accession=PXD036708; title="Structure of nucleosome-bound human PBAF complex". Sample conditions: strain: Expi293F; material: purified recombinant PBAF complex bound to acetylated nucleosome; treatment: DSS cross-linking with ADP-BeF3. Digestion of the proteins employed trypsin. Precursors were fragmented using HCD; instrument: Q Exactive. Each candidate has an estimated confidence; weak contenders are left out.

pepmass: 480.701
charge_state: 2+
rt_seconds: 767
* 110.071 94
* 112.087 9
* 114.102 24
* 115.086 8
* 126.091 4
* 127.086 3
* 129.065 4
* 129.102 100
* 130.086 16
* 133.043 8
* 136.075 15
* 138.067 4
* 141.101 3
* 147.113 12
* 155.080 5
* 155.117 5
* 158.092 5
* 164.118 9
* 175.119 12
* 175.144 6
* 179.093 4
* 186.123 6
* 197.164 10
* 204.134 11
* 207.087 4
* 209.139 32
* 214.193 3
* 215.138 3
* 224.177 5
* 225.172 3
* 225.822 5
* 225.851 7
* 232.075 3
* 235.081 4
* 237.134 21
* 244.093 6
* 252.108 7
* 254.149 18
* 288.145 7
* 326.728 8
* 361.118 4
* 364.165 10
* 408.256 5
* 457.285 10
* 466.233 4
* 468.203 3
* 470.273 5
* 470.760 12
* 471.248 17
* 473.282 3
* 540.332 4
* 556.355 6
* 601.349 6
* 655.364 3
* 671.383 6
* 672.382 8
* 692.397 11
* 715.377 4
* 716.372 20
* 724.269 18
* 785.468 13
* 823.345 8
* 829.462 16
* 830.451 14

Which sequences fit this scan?
HVC[+57.0215]AEC[+57.0215]GK (prob. 99%)

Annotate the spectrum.
| m/z | ion |
|---|---|
| 147.113 | y1 |
| 204.134 | y2 |
| 364.165 | y3 |
| 724.269 | y6 |
| 823.345 | y7 |
| 237.134 | b2 |
| 468.203 | b4 |
| 129.102 | y1-H2O |
| 130.086 | y1-NH3 |
| 186.123 | y2-H2O |
| 209.139 | a2 |
| 361.118 | internal C[+57.0215]AE |
| 110.071 | Imm-H |
| 133.043 | Imm-C(cam) |

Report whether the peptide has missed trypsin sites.
No, none.

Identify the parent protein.
Transcriptional repressor protein YY1 (YY1, P25490), residues 325 to 332 (other genes whose proteins hold it: 2).

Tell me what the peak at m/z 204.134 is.
m/z 204.134 is y2: the last 2 residues (GK), charge 1+.

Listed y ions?
y1, y2, y3, y6 and y7.